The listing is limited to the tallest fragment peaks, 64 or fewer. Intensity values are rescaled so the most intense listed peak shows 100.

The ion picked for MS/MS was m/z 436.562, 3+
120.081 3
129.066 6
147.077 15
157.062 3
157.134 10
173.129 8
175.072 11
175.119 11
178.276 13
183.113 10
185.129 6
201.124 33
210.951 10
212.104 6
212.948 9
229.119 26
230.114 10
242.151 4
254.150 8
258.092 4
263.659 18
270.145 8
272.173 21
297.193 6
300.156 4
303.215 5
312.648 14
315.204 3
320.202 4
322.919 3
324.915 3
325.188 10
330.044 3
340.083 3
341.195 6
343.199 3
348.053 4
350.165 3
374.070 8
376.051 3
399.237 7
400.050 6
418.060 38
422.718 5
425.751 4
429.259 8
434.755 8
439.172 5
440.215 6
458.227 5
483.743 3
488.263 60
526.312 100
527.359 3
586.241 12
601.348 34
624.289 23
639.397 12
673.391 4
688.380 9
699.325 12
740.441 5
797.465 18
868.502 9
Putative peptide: LDLAGTLPGS[Phospho]KR
Match confidence: 99%
Alternatives: -
Formula: C53H95N16O20P | Monoisotopic mass: 1306.6646 Da | Share of listed intensity explained: 48% | Neutral mass: 1306.664 Da
Explained peaks: 129.066 [internal AG]; 157.134 [internal LA-CO]; 175.119 [y1]; 185.129 [internal LA]; 201.124 [a2]; 212.104 [internal AGT-H2O]; 229.119 [b2]; 230.114 [internal AGT]; 242.151 [internal LAG]; 263.659 [y5-H3PO4 2+]; 300.156 [internal DLA]; 303.215 [y2]; 312.648 [y5 2+]; 320.202 [y6-H3PO4 2+]; 343.199 [internal LAGT]; 399.237 [y8-H3PO4 2+]; 429.259 [y4-H3PO4]; 434.755 [y9-H3PO4 2+]; 483.743 [y9 2+]; 526.312 [y5-H3PO4]; 624.289 [y5]; 639.397 [y6-H3PO4]; 740.441 [y7-H3PO4]; 797.465 [y8-H3PO4]; 868.502 [y9-H3PO4]

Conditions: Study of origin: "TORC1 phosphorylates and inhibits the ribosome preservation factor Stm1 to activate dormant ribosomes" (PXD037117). The study covers Saccharomyces cerevisiae and Homo sapiens. Conditions of this sample: extract: phosphopeptides (Fe(III)-IMAC enrichment). Measured on Orbitrap Fusion Lumos.